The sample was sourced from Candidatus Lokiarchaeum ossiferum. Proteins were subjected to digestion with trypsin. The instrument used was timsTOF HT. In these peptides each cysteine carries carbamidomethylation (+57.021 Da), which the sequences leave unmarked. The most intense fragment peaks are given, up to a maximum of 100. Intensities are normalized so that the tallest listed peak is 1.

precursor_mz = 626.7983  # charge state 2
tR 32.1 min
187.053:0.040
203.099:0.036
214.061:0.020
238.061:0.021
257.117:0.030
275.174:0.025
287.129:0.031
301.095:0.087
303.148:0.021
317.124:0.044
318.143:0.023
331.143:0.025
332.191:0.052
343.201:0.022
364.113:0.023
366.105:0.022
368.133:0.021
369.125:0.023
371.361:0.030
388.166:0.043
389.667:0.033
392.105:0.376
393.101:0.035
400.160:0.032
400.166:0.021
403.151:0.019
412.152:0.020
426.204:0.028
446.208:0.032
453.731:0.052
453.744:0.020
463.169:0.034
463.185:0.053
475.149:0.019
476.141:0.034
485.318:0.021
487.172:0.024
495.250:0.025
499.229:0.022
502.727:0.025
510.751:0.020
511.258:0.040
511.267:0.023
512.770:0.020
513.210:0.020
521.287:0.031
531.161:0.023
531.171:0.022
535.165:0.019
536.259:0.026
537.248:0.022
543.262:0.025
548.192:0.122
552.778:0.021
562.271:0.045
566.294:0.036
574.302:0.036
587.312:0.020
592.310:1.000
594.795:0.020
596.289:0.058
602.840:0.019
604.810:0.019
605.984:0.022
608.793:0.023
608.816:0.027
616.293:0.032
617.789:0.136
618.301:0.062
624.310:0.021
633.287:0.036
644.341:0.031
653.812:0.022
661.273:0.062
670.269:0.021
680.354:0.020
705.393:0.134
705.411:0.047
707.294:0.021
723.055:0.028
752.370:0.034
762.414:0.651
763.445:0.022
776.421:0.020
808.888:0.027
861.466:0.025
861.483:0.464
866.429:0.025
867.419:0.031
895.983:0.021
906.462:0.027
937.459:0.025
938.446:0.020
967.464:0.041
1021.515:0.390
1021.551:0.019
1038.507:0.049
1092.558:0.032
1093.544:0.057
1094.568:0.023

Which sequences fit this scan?
CACVGIPYGGAK (confident, 99%)

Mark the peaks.
  592.310 y6
  762.414 y8
  861.483 y9
  1021.515 y10
  392.105 b3
  617.789 precursor-18^2
  705.393 y7
  548.192 b5
  661.273 b6
  332.191 y4
  388.166 internal ACVG
  511.258 y10^2
  633.287 a6
  1092.558 y11
  275.174 y3
  331.143 internal ACV
  495.250 y5
  364.113 a3
  318.143 internal PYG
  214.061 b2-18

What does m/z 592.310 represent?
That's y6 at m/z 592.310, in other words the last 6 residues (PYGGAK), charge 1+.

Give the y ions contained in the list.
y3, y4, y5, y6, y7, y8, y9, y10 and y11.